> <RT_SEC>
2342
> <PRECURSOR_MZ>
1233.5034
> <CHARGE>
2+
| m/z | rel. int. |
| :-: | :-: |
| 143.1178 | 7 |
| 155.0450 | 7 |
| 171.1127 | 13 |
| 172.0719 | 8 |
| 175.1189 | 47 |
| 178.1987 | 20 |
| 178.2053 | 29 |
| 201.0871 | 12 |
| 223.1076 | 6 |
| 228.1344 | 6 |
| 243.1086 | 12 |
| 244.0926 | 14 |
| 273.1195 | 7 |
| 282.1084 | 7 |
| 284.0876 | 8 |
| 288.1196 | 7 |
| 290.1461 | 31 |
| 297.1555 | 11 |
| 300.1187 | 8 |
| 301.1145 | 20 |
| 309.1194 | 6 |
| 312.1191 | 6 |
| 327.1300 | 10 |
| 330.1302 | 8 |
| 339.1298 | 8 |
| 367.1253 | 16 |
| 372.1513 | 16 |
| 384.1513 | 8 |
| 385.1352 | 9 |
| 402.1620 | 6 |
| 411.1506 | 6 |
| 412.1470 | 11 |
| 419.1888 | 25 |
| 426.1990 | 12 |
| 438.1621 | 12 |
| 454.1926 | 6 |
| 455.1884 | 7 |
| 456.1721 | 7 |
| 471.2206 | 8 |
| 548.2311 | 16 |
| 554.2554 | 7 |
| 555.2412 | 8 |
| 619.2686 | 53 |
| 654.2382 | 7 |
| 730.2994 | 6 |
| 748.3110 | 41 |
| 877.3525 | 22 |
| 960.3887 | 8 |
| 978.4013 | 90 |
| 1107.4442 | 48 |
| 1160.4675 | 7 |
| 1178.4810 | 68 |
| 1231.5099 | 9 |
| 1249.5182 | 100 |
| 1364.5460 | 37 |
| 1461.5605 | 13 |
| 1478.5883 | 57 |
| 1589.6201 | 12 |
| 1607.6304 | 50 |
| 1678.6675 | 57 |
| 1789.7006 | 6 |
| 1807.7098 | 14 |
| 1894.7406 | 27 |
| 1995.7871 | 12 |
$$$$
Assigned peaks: y1 +R at 175.1189; y2 +D at 290.1461; y3 +E at 419.1888; y4 +E at 548.2311; y5 +A at 619.2686; y6 +E at 748.3110; y7 +E at 877.3525; y8 +T at 978.4013; y9 +E at 1107.4442; y10 +A at 1178.4810; y11 +A at 1249.5182; y12 +D at 1364.5460; y13 +N at 1478.5883; y14 +E at 1607.6304; y15 +A at 1678.6675; y16 +E at 1807.7098; y17 +S at 1894.7406; y18 +T at 1995.7871; b2 +VA at 171.1127; b3 +G at 228.1344; b5 +NE at 471.2206; y2-NH3 at 273.1195; y3-NH3 at 402.1620; y6-H2O at 730.2994; y8-H2O at 960.3887; y10-H2O at 1160.4675; y11-H2O at 1231.5099; y13-NH3 at 1461.5605; y14-H2O at 1589.6201; y16-H2O at 1789.7006; b5-NH3 at 454.1926; b6-H2O at 554.2554; b6-NH3 at 555.2412; a2 at 143.1178; internal GN at 172.0719; internal EA at 201.0871; internal AGN at 243.1086; internal NE at 244.0926; internal SEA at 288.1196; internal GNE at 301.1145; internal EAE-H2O at 312.1191; internal EAE at 330.1302; internal AGNE at 372.1513
Candidate: VAGNETSEAENDAAETEEAEEDR
Confidence: confident
Alternatives: none close
Modifications: none
Molecular formula: C95H148N28O49
Theoretical neutral mass: 2464.9950 Da
Precursor mass error: -1.1 ppm
Protein: Thyroid hormone-inducible hepatic protein (Thrsp, Q62264)
Residues: 84-106
Taxon: Mus musculus
Measured neutral mass: 2464.992 Da

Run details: The material is from Mus musculus. Experimental condition: run type: fraction series; material: liver; genotype: Hlcs floxed; time: 24 h fasted; tmt mix: eGFP-injected control and iCre-injected Hlcs liver knockout; fraction: 18. Proteins were cut into peptides with trypsin. Spectra were recorded on Orbitrap Fusion Lumos using HCD fragmentation.